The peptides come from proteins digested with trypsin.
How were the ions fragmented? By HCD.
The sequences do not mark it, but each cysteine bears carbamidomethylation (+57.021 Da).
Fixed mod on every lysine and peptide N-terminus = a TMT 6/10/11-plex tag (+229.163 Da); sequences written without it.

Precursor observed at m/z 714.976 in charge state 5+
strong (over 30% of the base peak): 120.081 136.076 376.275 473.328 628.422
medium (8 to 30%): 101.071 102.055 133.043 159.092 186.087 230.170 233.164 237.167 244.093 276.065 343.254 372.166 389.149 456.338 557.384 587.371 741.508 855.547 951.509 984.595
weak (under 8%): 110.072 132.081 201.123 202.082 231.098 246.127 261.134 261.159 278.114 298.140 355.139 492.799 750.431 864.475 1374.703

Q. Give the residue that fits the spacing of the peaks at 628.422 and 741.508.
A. They sit 113.086 apart, and that matches leucine or isoleucine (L/I) (residue mass 113.084).

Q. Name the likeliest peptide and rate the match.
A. LLTALNECTEWGQIFILDCLSNYNPK (0.99)

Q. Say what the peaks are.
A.
| m/z | ion |
|---|---|
| 101.071 | immonium Q |
| 102.055 | immonium E |
| 120.081 | immonium F |
| 133.043 | immonium C(cam) |
| 136.076 | immonium Y |
| 159.092 | immonium W |
| 186.087 | internal GQ |
| 201.123 | internal LS |
| 202.082 | internal SN |
| 230.170 | whole tag |
| 231.098 | internal TE |
| 233.164 | internal IF-CO |
| 237.167 | y2++ |
| 244.093 | internal NE |
| 261.159 | internal IF |
| 276.065 | internal DC |
| 278.114 | internal NY |
| 343.254 | b1 |
| 372.166 | internal WGQ |
| 376.275 | y1 |
| 389.149 | internal LDC |
| 456.338 | b2 |
| 473.328 | y2 |
| 557.384 | b3 |
| 587.371 | y3 |
| 628.422 | b4 |
| 741.508 | b5 |
| 750.431 | y4 |
| 855.547 | b6 |
| 864.475 | y5 |
| 951.509 | y6 |
| 984.595 | b7 |
| 1374.703 | b10 |

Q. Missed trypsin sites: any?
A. Missed sites: 0.